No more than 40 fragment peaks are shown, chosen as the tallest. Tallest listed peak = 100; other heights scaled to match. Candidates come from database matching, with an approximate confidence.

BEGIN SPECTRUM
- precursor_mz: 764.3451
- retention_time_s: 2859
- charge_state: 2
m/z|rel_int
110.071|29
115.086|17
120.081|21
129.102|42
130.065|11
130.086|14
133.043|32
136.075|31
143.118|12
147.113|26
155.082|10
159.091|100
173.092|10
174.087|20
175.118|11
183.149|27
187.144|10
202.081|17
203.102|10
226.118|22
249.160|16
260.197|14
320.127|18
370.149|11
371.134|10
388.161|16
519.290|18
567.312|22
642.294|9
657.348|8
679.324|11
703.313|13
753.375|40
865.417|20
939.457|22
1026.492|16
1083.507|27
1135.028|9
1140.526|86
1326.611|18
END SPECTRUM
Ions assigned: y1 +K (147.113); y2 +I (260.197); y5 +SGY (567.312); y7 +GE (753.375); y8 +W (939.457); y9 +S (1026.492); y10 +G (1083.507); y11 +G (1140.526); y12 +W (1326.611); b2 +NS (202.081); b3 +W (388.161); y1-H2O (129.102); y1-NH3 (130.086); y6-NH3 (679.324); b3-H2O (370.149); b3-NH3 (371.134); a2 (174.087); immonium Y (136.075); immonium W (159.091)
Peptide matches:
1) NSWGGSWGESGYIK	0.99
Molecular formula: C69H94N18O22
Theoretical neutral mass: 1526.6790 Da
Share of listed intensity explained: 62%
Backbone bonds with an ion: 9 of 13
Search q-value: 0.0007
Precursor neutral mass: 1526.676 Da
Order not fixed by the main ion series: N1-S2, G8-E9, S10-Y12

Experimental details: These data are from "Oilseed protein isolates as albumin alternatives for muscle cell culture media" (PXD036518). Alkaline extraction (pH 12.5), acid precipitation (pH 4.5), resolubilization at pH 7.2, 3 kDa ultrafiltration; DTT/IAA, S-trap trypsin digestion; nanoLC C18 100-min gradient, Orbitrap Exploris 480 DDA. The sample: organism: Brassica napus; material: rapeseed protein isolate; extract: alkaline extraction, acid precipitation, soluble at pH 7.2, ultrafiltration 3 kDa. The proteins were cleaved with trypsin. Fragmentation was carried out by HCD, with Orbitrap Exploris 480 as the instrument.